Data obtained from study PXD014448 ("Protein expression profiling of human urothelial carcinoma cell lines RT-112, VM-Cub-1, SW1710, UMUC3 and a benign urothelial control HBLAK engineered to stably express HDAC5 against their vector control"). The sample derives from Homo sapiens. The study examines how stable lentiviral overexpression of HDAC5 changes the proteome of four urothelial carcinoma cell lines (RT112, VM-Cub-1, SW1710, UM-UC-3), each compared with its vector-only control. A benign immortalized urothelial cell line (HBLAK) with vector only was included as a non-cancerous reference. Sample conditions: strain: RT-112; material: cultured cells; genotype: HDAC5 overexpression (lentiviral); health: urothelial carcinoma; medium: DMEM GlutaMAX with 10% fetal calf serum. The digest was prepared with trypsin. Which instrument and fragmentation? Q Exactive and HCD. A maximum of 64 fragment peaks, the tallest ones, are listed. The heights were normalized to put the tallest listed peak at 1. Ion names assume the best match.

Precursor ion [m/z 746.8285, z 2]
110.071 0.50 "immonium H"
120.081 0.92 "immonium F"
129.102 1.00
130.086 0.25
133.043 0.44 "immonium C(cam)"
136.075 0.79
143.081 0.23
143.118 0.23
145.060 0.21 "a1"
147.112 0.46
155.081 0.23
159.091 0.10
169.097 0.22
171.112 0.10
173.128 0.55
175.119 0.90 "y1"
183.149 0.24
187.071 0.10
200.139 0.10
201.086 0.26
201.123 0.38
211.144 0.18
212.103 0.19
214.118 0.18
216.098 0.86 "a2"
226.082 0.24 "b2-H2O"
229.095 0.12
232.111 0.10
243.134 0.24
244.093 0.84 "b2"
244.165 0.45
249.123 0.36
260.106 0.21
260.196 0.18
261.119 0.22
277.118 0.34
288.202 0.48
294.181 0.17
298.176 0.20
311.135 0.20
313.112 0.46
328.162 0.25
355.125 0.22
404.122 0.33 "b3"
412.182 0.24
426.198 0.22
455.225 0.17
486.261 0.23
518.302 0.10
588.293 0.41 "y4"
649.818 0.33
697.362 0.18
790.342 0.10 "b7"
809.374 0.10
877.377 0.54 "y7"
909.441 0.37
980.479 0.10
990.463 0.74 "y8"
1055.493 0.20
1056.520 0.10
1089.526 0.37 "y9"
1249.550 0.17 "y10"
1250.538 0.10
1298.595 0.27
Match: [Carbamidomethyl]-DAC[Carbamidomethyl]VISSDFHER
Conf.: low, 45%
Competing matches: D[Carbamidomethyl]AC[Carbamidomethyl]VISSDFHER (very low, 10%); another sequence or form (low, 45%)